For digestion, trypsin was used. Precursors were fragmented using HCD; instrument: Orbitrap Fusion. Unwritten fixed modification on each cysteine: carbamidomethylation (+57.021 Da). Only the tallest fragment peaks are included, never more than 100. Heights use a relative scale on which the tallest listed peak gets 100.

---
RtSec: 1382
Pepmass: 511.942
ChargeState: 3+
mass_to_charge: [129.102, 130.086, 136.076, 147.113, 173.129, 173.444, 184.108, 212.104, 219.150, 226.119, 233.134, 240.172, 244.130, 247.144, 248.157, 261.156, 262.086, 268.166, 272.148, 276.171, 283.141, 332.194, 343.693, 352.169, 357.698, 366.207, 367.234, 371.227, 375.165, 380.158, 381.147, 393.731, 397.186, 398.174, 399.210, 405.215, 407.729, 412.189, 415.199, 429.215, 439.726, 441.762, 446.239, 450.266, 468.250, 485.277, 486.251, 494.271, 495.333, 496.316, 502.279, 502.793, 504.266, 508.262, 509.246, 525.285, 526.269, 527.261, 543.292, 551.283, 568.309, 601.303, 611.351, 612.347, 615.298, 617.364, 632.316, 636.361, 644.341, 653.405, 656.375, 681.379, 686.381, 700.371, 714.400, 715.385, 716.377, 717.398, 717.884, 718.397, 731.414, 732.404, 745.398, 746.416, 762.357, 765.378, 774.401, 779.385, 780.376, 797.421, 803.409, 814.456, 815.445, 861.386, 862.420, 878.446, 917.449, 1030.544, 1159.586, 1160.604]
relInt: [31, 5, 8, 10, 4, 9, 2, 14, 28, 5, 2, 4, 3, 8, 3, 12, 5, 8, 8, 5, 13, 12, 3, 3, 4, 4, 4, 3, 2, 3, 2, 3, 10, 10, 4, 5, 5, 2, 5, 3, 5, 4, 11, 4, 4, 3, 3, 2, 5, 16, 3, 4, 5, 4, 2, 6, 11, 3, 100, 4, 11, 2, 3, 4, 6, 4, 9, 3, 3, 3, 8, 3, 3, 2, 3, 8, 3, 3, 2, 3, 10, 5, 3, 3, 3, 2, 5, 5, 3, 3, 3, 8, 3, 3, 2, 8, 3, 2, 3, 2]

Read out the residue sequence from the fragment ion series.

The precursor's neutral mass is 1532.804 Da, given m/z 511.942 and charge 3+.

We read the y series from the C-terminus, starting from water plus a proton (19.018):
y1 147.113: +128.095 = K
y2 261.156: +114.043 = N
y3 332.194: +71.038 = A
y4 446.239: +114.045 = N
y5 543.292: +97.053 = P
y6 656.375: +113.083 = L/I
y7 803.409: +147.034 = M(+15.99)
y8 917.449: +114.040 = N
y9 1030.544: +113.095 = L/I
y10 1159.586: +129.042 = E
Interval from the last y ion to the full peptide (MH+): 374.23 = a gap of unknown composition

b ladder from the N-terminus, baseline proton = 1.007:
b2 247.144: +246.137 = maybe F + V; order not shown
b ion 617.364: +370.220 = a gap of unknown composition
b ion 731.414: +114.050 = N
b ion 878.446: +147.032 = M(+15.99)

Across the two ladders, b 247.144 to the complement of y 1159.586: 128.09 = K

Sequence with mass gaps: [246.137 Da]KELNM[Oxidation]LPNANK. L stands for leucine or isoleucine, which have the same mass.

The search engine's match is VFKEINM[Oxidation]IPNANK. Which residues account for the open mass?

Gap 246.137 -> VF (246.137)
Whole peptide: calculated 1532.802 Da, measured 1532.804.

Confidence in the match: 99%
Identified fragments: y1-H2O = 129.102; y1-NH3 = 130.086; y1 = 147.113; int. PN-CO = 184.108; int. PN = 212.104; a2 = 219.150; y2-NH3 = 244.130; b2 = 247.144; y2 = 261.156; int. NM[Oxidation] = 262.086; y5^2 = 272.148; int. FK = 276.171; int. PNA = 283.141; y3 = 332.194; b6-NH3^2 = 357.698; b6^2 = 366.207; int. KEI = 371.227; int. PNAN = 397.186; int. FKE = 405.215; y4-NH3 = 429.215; b7^2 = 439.726; y4 = 446.239; y5-NH3 = 526.269; y5 = 543.292; b5 = 617.364; y11^2 = 644.341; y6 = 656.375; y12^2 = 717.884; b6 = 731.414; y7 = 803.409; b7 = 878.446; y8 = 917.449; y9 = 1030.544; y10 = 1159.586